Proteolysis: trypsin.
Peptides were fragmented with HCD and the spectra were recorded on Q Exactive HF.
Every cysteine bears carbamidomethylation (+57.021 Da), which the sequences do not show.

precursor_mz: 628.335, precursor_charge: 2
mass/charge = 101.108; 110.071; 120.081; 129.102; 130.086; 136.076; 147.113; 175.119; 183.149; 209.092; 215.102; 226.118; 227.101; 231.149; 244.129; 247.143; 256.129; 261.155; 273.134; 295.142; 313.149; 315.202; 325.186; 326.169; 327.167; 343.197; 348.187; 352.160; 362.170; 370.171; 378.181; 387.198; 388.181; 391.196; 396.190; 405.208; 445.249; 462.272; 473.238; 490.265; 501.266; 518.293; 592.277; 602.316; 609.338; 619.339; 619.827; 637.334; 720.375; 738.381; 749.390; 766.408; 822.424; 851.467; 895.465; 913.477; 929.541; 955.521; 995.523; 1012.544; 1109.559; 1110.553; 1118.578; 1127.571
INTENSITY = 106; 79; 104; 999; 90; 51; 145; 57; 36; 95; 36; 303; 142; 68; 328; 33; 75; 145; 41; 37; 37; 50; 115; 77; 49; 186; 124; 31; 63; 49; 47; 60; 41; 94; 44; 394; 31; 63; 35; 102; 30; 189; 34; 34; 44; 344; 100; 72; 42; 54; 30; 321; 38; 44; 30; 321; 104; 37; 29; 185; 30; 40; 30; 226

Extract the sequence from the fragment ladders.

The precursor at m/z 628.335, charge 2+, has a neutral mass of 1254.655 Da.

Series: y; read from: C-terminus; start: water plus a proton (19.018):
y1 147.113: +128.095 = K
y2 261.155: +114.042 = N
y3 348.187: +87.032 = S
y4 405.208: +57.021 = G
y5 518.293: +113.085 = L/I
y6 619.339: +101.046 = T
y7 766.408: +147.069 = F
y8 913.477: +147.069 = F
y9 1012.544: +99.067 = V
y10 1127.571: +115.027 = D
Mass difference, last y ion to MH+: 128.09 = K

Series: b; read from: N-terminus; start: a proton (1.007):
b2 244.129: +243.122 = a gap consistent with D + K, or R + S
b3 343.197: +99.068 = V
b4 490.265: +147.068 = F
b5 637.334: +147.069 = F
b6 738.381: +101.047 = T
b7 851.467: +113.086 = L/I
b9 995.523: +144.056 = a gap consistent with G + S
b10 1109.559: +114.036 = N
The last b ion falls 128.09 short of MH+ minus water, which corresponds to K

Assigned peptide KDVFFTIGSNK, theoretical mass 1254.661 Da. Note that the steps do not separate L from I.

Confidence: 99%
Assignments: 129.10 [y1-H2O] | 405.21 [y4] | 619.34 [y6] | 244.13 [b2] | 766.41 [y7] | 913.48 [y8] | 226.12 [b2-H2O] | 1127.57 [y10] | 518.29 [y5] | 343.20 [b3] | 1012.54 [y9] | 147.11 [y1] | 261.16 [y2] | 227.10 [b2-NH3] | 348.19 [y3] | 325.19 [b3-H2O] | 101.11 [a1] | 120.08 [immonium F] | 490.27 [b4] | 619.83 [precursor-NH3^2+] | 130.09 [y1-NH3] | 326.17 [b3-NH3] | 637.33 [b5] | 462.27 [a4] | 362.17 [internal DVF] | 387.20 [y4-H2O] | 738.38 [b6] | 315.20 [a3] | 378.18 [internal FFT-H2O] | 609.34 [a5] | 851.47 [b7] | 396.19 [internal FFT] | 720.38 [b6-H2O] | 388.18 [y4-NH3] | 1110.55 [y10-NH3] | 295.14 [internal FF] | 215.10 [internal DV] | 473.24 [b4-NH3] | 602.32 [y6-NH3] | 247.14 [internal VF] | 1109.56 [b10] | 895.47 [y8-H2O] | 501.27 [y5-NH3] | 995.52 [b9]